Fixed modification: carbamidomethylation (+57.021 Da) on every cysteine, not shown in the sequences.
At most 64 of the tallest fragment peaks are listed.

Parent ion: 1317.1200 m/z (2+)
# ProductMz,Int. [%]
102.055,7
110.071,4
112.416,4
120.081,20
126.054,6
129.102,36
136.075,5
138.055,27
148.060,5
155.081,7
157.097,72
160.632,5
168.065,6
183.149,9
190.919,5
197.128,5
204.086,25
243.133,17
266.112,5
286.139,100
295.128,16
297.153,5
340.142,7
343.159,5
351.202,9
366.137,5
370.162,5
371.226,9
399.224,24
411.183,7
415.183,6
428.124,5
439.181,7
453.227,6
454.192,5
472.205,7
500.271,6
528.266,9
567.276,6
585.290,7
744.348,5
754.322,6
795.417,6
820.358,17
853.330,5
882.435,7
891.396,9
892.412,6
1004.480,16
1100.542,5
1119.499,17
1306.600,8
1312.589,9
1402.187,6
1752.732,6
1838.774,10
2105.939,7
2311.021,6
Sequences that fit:
1) GVEIEGPLSTETNWDIAHMISGFE selected as M+1, probability 0.85
2) anything else, probability 0.15
PTMs: none | Theoretical neutral mass: 2631.2163 Da | Share of listed intensity explained: 64% | Bond coverage: 13 of 23 | Protein: Proteasome subunit beta type-4 (PSMB4, P28070) | Organism: Homo sapiens | Precursor neutral mass: 2632.225 Da (M+1 peak) | Order not fixed by the main ion series: G1-V2, P7-L8, S9-W14, H18-I20, S21-G22
Assignments: 102.055 = imm. E, 110.071 = imm. H, 120.081 = imm. F, 129.102 = a2, 148.060 = y1, 155.081 = int. GP, 157.097 = b2, 243.133 = int. EI, 286.139 = b3, 295.128 = y2, 340.142 = int. AHM, 371.226 = a4, 399.224 = b4, 439.181 = y4, 453.227 = int. IAHM, 500.271 = a5, 528.266 = b5, 567.276 = b6-H2O, 585.290 = b6, 795.417 = b8, 820.358 = y7, 891.396 = y8, 1004.480 = y9, 1119.499 = y10

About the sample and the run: Sample species: Homo sapiens. Sample details: material: ejaculated spermatozoa. Precursors were fragmented using HCD.